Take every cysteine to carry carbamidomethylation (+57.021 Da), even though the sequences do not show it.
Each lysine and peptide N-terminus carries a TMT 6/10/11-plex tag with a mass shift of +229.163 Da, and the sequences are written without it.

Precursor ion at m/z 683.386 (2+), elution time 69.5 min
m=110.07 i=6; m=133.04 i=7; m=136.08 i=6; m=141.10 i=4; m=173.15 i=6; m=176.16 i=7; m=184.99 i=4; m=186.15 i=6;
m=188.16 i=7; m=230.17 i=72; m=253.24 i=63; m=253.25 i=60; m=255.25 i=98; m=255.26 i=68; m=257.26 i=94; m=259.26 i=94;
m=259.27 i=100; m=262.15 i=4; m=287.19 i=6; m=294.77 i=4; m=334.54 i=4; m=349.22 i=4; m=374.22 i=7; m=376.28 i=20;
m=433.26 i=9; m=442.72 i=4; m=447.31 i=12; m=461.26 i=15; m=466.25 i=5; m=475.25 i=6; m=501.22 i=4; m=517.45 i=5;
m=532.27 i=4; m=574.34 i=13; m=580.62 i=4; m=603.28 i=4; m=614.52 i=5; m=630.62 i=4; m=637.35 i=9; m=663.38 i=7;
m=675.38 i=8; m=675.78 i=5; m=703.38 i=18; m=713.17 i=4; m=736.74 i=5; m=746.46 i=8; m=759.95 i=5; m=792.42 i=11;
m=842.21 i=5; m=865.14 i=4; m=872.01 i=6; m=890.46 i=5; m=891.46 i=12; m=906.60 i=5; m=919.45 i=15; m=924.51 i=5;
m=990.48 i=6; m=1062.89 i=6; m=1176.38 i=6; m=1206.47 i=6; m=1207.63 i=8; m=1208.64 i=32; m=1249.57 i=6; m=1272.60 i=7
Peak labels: y1 376.28 | y2 447.31 | y4 663.38 | y5 792.42 | b1 287.19 | b2 374.22 | b3 461.26 | b4 574.34 | b5 703.38 | b7 919.45 | b8 990.48 | a3 433.26 | a5 675.38 | a7 891.46 | cleaved tag 230.17
Peptide: GSSLQ[+0.9840]SEAK - 0.85
Modifications: deamidation on Q5; Chemical formula: C52[13C]8H102N12[15N]2O21; Calculated monoisotopic mass: 1364.7553 Da; Intensity explained: 22%; Protein's organism: Mytilus galloprovincialis; Neutral mass: 1364.757 Da; Order not fixed by the main ion series: S6-E7

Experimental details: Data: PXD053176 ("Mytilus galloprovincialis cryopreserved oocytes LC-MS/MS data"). Species of origin: Mytilus galloprovincialis. Sample details: material: oocytes; multiplexed conditions: seawater control, DMSO 1.5 M, ethylene glycol 1.5 M, each cryoprotectant with flash freezing or monitored slow freezing; fraction: 2. Peptides were generated by digestion with trypsin. Data were collected on LTQ Orbitrap Elite.